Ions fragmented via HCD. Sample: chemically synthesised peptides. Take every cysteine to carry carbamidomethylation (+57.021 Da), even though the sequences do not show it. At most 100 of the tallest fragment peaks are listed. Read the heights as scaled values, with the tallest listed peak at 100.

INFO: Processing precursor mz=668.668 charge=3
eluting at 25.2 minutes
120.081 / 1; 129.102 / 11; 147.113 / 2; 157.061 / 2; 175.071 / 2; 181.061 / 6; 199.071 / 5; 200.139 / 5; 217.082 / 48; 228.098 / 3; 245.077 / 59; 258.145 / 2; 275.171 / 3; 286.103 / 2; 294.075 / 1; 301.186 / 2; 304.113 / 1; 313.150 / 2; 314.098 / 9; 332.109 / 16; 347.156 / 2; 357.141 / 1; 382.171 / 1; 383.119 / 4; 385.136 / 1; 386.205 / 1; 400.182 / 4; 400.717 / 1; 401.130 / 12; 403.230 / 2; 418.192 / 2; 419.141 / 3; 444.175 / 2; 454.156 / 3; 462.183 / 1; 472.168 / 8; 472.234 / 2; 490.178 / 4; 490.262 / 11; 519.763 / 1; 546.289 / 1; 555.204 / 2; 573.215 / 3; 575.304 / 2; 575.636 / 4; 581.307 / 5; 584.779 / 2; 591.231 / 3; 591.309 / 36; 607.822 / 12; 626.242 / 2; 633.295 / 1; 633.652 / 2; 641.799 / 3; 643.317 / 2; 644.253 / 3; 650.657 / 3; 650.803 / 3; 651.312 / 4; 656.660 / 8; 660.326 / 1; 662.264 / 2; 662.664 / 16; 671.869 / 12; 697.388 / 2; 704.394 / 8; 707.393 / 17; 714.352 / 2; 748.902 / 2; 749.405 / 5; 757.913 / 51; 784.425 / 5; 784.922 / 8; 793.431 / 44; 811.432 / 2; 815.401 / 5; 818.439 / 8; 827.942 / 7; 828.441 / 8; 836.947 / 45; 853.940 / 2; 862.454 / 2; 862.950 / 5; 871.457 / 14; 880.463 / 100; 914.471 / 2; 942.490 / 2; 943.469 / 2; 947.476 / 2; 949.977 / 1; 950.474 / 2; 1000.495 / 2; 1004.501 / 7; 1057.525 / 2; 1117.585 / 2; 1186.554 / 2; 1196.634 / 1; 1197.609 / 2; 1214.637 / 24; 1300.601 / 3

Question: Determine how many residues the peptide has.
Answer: Residues: 19.

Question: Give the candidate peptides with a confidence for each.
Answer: {"DESSATAKPLGENLTSQQK": "99%"}

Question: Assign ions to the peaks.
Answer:
129.102,y(1)-H2O
147.113,y(1)
157.061,internal-SS-H2O
175.071,internal-SS
200.139,internal-AK
217.082,a(2)
245.077,b(2)
258.145,y(2)-NH3
275.171,y(2)
301.186,internal-TAK
304.113,a(3)
314.098,b(3)-H2O
332.109,b(3)
347.156,internal-SSAT
386.205,y(3)-NH3
400.717,y(7)-H2O++
401.130,b(4)-H2O
403.230,y(3)
419.141,b(4)
462.183,a(5)
472.168,b(5)-H2O
490.178,b(5)
490.262,y(4)
573.215,b(6)-H2O
584.779,b(12)-H2O++
591.231,b(6)
591.309,y(5)
607.822,y(11)++
641.799,b(13)-H2O++
644.253,b(7)-H2O
650.803,b(13)++
662.264,b(7)
662.664,p-H2O+++
671.869,y(12)++
704.394,y(6)
707.393,y(13)++
748.902,y(14)-H2O++
749.405,y(14)-NH3++
757.913,y(14)++
784.425,y(15)-H2O++
784.922,y(15)-NH3++
793.431,y(15)++
818.439,y(7)
827.942,y(16)-H2O++
828.441,y(16)-NH3++
836.947,y(16)++
871.457,y(17)-H2O++
880.463,y(17)++
947.476,y(8)
1000.495,b(10)
1004.501,y(9)
1057.525,b(11)
1117.585,y(10)
1186.554,b(12)
1196.634,y(11)-H2O
1197.609,y(11)-NH3
1214.637,y(11)
1300.601,b(13)

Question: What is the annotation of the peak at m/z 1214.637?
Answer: Identity of m/z 1214.637: y(11) - the last 11 residues (PLGENLTSQQK), charge 1+.

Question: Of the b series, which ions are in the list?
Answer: b2, b3, b4, b5, b6, b7, b10, b11, b12 and b13.

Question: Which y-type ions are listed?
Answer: y1, y2, y3, y4, y5, y6, y7, y8, y9, y10, y11, y12, y13, y14, y15, y16 and y17.